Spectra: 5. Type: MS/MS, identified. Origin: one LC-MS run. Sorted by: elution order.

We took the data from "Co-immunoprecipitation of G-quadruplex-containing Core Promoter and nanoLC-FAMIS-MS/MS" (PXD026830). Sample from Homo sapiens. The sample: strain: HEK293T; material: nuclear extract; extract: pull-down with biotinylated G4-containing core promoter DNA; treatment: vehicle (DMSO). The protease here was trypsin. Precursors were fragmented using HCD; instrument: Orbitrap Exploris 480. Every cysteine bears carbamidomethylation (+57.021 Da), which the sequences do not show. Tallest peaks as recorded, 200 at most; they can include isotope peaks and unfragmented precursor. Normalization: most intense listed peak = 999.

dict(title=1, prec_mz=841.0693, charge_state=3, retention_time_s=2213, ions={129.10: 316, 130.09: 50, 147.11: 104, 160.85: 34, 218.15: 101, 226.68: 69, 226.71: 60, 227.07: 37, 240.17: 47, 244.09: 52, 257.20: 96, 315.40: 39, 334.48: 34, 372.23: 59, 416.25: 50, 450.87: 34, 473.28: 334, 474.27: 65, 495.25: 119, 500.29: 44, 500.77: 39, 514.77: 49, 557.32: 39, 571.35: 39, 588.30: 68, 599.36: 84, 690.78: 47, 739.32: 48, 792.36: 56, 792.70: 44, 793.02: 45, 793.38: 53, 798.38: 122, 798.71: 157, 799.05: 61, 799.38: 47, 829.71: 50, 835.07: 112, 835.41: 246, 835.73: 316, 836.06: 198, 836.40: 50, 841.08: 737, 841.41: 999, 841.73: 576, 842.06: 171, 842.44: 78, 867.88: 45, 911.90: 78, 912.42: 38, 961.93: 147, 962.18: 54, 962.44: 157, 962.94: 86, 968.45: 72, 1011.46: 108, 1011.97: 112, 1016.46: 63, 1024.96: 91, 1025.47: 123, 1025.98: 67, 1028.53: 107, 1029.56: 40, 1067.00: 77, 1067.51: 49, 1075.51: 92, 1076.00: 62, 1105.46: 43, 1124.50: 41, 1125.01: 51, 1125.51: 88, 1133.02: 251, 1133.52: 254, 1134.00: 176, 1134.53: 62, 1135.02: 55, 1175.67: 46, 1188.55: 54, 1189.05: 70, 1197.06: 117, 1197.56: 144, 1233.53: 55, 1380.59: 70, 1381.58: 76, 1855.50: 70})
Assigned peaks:
147.11	y1 +K
218.15	y2 +A
416.25	y4 +PT
473.28	y5 +G
588.30	y6 +D
968.45	y9 +NHE
1105.46	y10 +D(+21.98)
1233.53	y11 +Q
1380.59	y12 +F
690.78	y12²⁺
961.93	y17²⁺
1011.46	y18²⁺ +V
1075.51	y19²⁺ +Q
1133.02	y20²⁺ +D
1197.06	y21²⁺ +K
798.38	y21³⁺
257.20	b2 +KK
129.10	b2²⁺
372.23	b3 +D
500.29	b4 +Q
599.36	b5 +V
1028.53	b9
514.77	b9²⁺
1024.96	b17²⁺
130.09	y1-NH3
1067.00	y19-NH3²⁺
1124.50	y20-NH3²⁺
1188.55	y21-NH3²⁺
240.17	b2-NH3
1016.46	b17-NH3²⁺
835.07	precursor-H2O³⁺
835.41	precursor-NH3³⁺
841.08	precursor³⁺
244.09	int DQ
798.71	y21³⁺ M+1
799.05	y21³⁺ M+2
799.38	y21³⁺ M+3
841.41	precursor³⁺ M+1
841.73	precursor³⁺ M+2
1011.97	y18²⁺ M+1
1025.47	b17²⁺ M+1
1025.98	b17²⁺ M+2
1067.51	y19-NH3²⁺ M+1
1076.00	y19²⁺ M+1
1125.01	y20-NH3²⁺ M+1
1125.51	y20-NH3²⁺ M+2
1133.52	y20²⁺ M+1
1189.05	y21-NH3²⁺ M+1
1197.56	y21²⁺ M+1
1381.58	y12 M+1
Top candidate: KKDQVTAQEIFQDNHEDGPTAK, carrying a sodium ion in place of a proton (+21.982 Da) at an undetermined site
Assignment confidence: fairly confident, 90%
Protein's organism: Homo sapiens

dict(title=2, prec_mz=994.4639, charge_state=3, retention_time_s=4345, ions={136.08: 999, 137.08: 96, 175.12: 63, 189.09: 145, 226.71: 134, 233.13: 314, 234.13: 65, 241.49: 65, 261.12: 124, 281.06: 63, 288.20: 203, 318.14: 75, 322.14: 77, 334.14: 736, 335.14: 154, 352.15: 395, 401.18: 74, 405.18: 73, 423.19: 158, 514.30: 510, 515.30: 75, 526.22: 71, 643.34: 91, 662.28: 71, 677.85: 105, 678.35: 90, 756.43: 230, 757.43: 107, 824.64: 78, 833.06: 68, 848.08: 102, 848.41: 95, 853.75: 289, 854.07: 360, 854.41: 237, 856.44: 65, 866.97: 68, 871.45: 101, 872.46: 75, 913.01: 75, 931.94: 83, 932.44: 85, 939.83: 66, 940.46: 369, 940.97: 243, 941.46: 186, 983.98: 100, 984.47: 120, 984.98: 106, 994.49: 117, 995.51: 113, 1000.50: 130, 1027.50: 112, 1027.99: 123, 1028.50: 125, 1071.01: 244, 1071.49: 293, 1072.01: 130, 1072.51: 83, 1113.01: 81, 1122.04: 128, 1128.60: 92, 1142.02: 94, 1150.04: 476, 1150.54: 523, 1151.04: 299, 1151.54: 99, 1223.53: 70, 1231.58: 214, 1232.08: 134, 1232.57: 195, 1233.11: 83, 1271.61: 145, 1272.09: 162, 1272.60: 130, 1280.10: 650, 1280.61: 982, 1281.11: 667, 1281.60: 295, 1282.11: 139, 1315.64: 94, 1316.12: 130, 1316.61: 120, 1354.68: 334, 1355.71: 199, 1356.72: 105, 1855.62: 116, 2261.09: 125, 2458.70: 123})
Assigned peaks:
175.12	y1 +R
288.20	y2 +I
514.30	y4 +PE
643.34	y5 +E
756.43	y6 +L
871.45	y7 +D
1000.50	y8 +E
1128.60	y9 +K
1354.68	y11 +PE
677.85	y11²⁺
940.46	y16²⁺
983.98	y17²⁺ +S
1027.50	y18²⁺ +S
1071.01	y19²⁺ +S
1150.04	y21²⁺ +GT
1231.58	y22²⁺ +Y
1280.10	y23²⁺ +P
1315.64	y24²⁺ +A
189.09	b2 +TS
352.15	b3 +Y
423.19	b4 +A
931.94	y16-NH3²⁺
1113.01	y20-NH3²⁺
1271.61	y23-NH3²⁺
334.14	b3-H2O
405.18	b4-H2O
233.13	int PY-CO
261.12	int PY
318.14	int PYG
322.14	int SYA
136.08	Imm-Y
137.08	Imm-Y M+1
234.13	int PY-CO M+1
335.14	b3-H2O M+1
678.35	y11²⁺ M+1
757.43	y6 M+1
872.46	y7 M+1
932.44	y16-NH3²⁺ M+1
940.97	y16²⁺ M+1
984.47	y17²⁺ M+1
984.98	y17²⁺ M+2
1150.54	y21²⁺ M+1
1151.04	y21²⁺ M+2
1151.54	y21²⁺ M+3
1232.08	y22²⁺ M+1
1232.57	y22²⁺ M+2
1280.61	y23²⁺ M+1
1281.11	y23²⁺ M+2
Top candidate: TSYAPYGTSSSPANNEPEKEDLEPEIR
Assignment confidence: confident, 99%
Modifications: none; Bonds covered: 18 of 26; Protein's organism: Homo sapiens; Termini: one end was not made by the enzyme

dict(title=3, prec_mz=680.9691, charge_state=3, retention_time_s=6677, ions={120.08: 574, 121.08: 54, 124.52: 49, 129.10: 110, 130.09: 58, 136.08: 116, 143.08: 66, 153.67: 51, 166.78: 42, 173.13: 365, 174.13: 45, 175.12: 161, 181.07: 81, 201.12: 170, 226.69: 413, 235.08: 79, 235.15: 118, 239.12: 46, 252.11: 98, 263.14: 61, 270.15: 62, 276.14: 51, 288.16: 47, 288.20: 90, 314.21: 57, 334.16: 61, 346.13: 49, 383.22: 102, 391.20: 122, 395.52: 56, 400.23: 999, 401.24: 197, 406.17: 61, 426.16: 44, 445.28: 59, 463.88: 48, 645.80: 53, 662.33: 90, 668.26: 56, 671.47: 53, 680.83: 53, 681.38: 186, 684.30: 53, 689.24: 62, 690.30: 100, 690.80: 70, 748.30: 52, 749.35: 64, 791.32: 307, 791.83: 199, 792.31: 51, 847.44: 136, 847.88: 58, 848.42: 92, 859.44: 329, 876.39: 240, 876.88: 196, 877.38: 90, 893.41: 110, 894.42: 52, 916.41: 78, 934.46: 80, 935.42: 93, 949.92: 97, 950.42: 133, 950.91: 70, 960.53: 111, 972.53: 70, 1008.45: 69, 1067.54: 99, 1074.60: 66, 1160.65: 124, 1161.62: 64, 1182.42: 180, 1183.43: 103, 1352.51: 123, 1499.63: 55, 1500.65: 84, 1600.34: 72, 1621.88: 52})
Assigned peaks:
175.12	y1 +R
400.23	y3 +PQ
893.41	y8
690.30	y12²⁺
791.32	y14²⁺ +SD
847.88	y15²⁺ +I
876.39	y16²⁺ +G
949.92	y17²⁺ +F
143.08	b2 +AA
662.33	b7
749.35	b8 +S
276.14	int AFG
120.08	Imm-F
136.08	Imm-Y
121.08	Imm-F M+1
401.24	y3 M+1
690.80	y12²⁺ M+1
791.83	y14²⁺ M+1
876.88	y16²⁺ M+1
877.38	y16²⁺ M+2
894.42	y8 M+1
950.42	y17²⁺ M+1
950.91	y17²⁺ M+2
Top candidate: AAFGISDSYVDGSSFDPQR with a sodium ion in place of a proton (+21.982 Da) (unlocalised)
Assignment confidence: fairly confident, 90%
Protein's organism: Homo sapiens

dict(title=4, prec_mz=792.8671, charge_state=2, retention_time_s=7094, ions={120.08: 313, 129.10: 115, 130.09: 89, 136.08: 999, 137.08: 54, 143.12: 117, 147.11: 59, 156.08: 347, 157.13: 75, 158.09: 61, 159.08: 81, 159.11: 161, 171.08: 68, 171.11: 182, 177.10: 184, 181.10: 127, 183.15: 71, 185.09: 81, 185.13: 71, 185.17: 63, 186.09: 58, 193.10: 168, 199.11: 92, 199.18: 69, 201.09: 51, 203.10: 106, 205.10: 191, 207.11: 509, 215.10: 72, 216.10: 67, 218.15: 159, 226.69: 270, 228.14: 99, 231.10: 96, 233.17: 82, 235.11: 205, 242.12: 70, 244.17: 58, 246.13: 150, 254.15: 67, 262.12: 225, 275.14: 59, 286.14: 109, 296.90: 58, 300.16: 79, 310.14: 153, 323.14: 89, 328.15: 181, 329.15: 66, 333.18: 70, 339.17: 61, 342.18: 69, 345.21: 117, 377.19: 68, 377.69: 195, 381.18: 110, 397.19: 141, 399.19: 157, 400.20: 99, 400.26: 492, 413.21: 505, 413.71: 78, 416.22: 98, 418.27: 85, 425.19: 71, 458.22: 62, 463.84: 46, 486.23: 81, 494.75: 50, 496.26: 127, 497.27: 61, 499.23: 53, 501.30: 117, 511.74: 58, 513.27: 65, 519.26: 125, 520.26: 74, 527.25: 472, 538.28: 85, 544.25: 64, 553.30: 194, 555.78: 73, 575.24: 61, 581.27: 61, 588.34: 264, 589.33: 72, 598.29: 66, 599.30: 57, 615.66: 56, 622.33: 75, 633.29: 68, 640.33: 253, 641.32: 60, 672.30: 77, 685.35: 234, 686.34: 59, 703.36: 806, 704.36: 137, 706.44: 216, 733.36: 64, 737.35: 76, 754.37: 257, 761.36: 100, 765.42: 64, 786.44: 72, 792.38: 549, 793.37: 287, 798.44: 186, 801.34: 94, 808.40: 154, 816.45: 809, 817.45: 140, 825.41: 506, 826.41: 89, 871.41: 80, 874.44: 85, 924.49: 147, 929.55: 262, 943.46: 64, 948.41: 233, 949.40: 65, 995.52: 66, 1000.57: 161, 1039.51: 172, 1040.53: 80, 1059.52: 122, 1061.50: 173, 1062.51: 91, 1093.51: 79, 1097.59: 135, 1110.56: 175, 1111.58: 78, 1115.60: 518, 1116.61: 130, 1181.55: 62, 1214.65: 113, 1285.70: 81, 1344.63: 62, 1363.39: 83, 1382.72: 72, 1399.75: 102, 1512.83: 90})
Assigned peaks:
156.08	y1 +H
342.18	y3 +SV
672.30	y6 +NTD
801.34	y7 +E
948.41	y8 +F
1061.50	y9 +L
205.10	b2 +GF
262.12	b3 +G
425.19	b4 +Y
177.10	a2
397.19	a4
120.08	Imm-F
136.08	Imm-Y
137.08	Imm-Y M+1
1062.51	y9 M+1
Top candidate: GFGYVLFENTDSVH
Assignment confidence: fairly confident, 90%
Modifications: none; Bonds covered: 9 of 13; Protein's organism: Homo sapiens; Termini: one end was not made by the enzyme

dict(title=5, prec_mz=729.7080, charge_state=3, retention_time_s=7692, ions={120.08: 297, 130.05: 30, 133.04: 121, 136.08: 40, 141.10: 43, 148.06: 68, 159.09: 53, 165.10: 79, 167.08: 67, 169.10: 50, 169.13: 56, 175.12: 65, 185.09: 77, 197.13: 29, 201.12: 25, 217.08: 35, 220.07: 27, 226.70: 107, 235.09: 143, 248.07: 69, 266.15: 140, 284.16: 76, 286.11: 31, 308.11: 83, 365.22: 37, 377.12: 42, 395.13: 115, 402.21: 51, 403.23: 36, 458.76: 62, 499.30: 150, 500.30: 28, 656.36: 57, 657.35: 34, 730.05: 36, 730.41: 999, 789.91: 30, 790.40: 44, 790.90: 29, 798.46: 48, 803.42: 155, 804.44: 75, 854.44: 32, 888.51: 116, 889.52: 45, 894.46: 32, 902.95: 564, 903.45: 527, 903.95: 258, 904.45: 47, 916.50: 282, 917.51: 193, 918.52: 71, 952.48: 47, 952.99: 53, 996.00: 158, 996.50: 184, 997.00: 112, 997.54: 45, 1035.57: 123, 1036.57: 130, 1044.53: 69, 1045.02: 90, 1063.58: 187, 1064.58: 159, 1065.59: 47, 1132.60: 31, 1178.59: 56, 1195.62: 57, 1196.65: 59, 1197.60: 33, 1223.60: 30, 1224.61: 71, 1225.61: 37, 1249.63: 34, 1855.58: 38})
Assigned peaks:
175.12	y1 +R
499.30	y5
798.46	y7 +WL
789.91	y14²⁺
854.44	y15²⁺ +E
902.95	y16²⁺ +P
952.48	y17²⁺ +V
996.00	y18²⁺ +S
1044.53	y19²⁺ +P
197.13	b2 +VP
284.16	b3 +S
266.15	b3-H2O
365.22	b4-H2O
169.13	a2
159.09	Imm-W
500.30	y5 M+1
790.40	y14²⁺ M+1
790.90	y14²⁺ M+2
903.45	y16²⁺ M+1
903.95	y16²⁺ M+2
904.45	y16²⁺ M+3
996.50	y18²⁺ M+1
997.00	y18²⁺ M+2
1045.02	y19²⁺ M+1
Top candidate: VPSVPETELTDQAWLPAGVR + a sodium ion in place of a proton (+21.982 Da) (site open)
Assignment confidence: fairly confident, 90%
Protein's organism: Homo sapiens